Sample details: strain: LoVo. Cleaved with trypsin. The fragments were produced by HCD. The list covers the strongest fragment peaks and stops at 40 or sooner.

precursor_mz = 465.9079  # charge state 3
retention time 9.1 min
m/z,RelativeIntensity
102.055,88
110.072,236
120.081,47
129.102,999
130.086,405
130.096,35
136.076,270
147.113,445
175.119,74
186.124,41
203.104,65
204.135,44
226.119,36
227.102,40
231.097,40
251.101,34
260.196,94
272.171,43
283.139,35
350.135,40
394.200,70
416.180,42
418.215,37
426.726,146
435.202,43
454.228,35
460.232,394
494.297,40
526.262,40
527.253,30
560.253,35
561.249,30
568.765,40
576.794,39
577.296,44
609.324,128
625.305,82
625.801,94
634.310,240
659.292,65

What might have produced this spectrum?
KDGKDDKDYALK - almost certain

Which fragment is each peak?
129.10 [y1-H2O]; 130.09 [y1-NH3]; 136.08 [immonium Y]; 147.11 [y1]; 186.12 [internal GK]; 226.12 [b2-H2O]; 227.10 [b2-NH3]; 260.20 [y2]; 283.14 [b3-H2O]; 350.14 [internal DYA]; 394.20 [b7++]; 416.18 [internal DGKD]; 418.22 [y7-NH3++]; 426.73 [y7++]; 460.23 [prec-NH3+++]; 494.30 [y4]; 526.26 [b5-H2O]; 560.25 [b10-NH3++]; 568.77 [b10++]; 576.79 [y10++]; 577.30 [y10++ iso1]; 609.32 [y5]; 625.31 [b11++]; 625.80 [y11-NH3++]; 634.31 [y11++]; 659.29 [b6]

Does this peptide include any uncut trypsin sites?
3 missed, following K1, K4 and K7.

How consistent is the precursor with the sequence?
m/z calculated: 465.9087. Resulting error: -1.6 ppm.

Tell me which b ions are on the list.
b6, b7, b10 and b11.